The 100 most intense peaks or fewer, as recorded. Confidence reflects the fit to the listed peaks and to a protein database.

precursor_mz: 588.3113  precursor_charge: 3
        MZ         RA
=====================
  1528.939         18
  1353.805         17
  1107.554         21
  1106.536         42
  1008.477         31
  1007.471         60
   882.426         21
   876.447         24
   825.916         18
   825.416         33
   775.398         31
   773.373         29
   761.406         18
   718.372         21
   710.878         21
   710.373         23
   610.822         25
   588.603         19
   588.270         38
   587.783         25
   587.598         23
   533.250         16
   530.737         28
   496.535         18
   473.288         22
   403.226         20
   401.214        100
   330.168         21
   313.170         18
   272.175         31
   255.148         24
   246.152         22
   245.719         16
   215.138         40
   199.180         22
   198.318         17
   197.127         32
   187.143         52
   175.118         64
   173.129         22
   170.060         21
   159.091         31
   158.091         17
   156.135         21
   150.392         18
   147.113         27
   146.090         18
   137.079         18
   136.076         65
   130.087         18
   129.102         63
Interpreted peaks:
y1 +R: 175.118
y3 +PE: 401.214
y6 +KED: 773.373
y8 +SF: 1007.471
y9 +V: 1106.536
y12^2 +SLL: 710.373
y14^2 +TE: 825.416
b2 +IT: 215.138
y1-17: 158.091
b2-18: 197.127
a2: 187.143
y12^2 iso1: 710.878
y14^2 iso1: 825.916
y8 iso1: 1008.477
Rank 1: ITESLLVSFKEDPER, probability 0.99
Mods: none; Monoisotopic mass: 1761.9149 Da; Precursor mass error: -1.6 ppm; Intensity explained: 38%; Backbone bonds with an ion: 8 of 14; Species: Bacillus atrophaeus

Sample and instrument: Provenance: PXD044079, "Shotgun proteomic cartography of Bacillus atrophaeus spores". Derived from Bacillus atrophaeus ATCC 9372. Conditions of this sample: strain: ATCC 9372; material: spores; extract: SDS-PAGE single band, trypsin digest. Proteolysis was carried out with trypsin. Spectra from Q Exactive HF.